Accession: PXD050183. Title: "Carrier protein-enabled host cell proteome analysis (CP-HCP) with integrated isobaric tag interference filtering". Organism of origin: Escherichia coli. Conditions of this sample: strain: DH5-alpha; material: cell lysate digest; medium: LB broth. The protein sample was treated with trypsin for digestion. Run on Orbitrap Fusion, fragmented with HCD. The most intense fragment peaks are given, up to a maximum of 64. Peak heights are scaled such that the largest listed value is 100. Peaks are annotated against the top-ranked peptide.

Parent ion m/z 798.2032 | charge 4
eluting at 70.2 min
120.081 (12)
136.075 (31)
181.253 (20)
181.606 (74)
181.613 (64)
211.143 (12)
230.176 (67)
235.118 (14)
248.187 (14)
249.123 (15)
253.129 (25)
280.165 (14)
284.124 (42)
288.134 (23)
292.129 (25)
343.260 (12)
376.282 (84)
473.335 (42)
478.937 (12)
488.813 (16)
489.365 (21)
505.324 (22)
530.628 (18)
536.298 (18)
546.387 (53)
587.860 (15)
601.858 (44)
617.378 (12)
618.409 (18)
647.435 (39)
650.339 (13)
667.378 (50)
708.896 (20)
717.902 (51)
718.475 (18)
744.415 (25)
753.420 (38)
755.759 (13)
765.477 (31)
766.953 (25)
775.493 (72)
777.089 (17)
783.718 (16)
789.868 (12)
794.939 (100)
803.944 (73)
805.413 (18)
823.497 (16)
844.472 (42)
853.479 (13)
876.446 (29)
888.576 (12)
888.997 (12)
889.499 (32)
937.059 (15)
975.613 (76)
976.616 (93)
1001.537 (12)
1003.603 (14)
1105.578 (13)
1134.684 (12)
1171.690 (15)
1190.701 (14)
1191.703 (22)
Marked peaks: 376.282 y1; 489.365 y2; 546.387 y3; 647.435 y4; 775.493 y6; 888.576 y7; 1003.603 y8; 1171.690 y10; 718.475 b2; 601.858 b7 2+; 667.378 b8 2+; 717.902 b9 2+; 753.420 b10 2+; 803.944 b11 2+; 853.479 b12 2+; 888.997 b13 2+; 708.896 b9-H2O 2+; 744.415 b10-H2O 2+; 794.939 b11-H2O 2+; 844.472 b12-H2O 2+; 1001.537 b15-NH3 2+; 284.124 int(PAD)
Best match: (tmt)-K(tmt)MVEAGQMTATVAQNPADIGATGLK(tmt) 99%
PTMs: a TMT 6/10/11-plex tag on the N-terminus, a TMT 6/10/11-plex tag on K1 and a TMT 6/10/11-plex tag on K25
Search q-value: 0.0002
From protein: D-allose-binding periplasmic protein (alsB, P39265)
Organism: Escherichia coli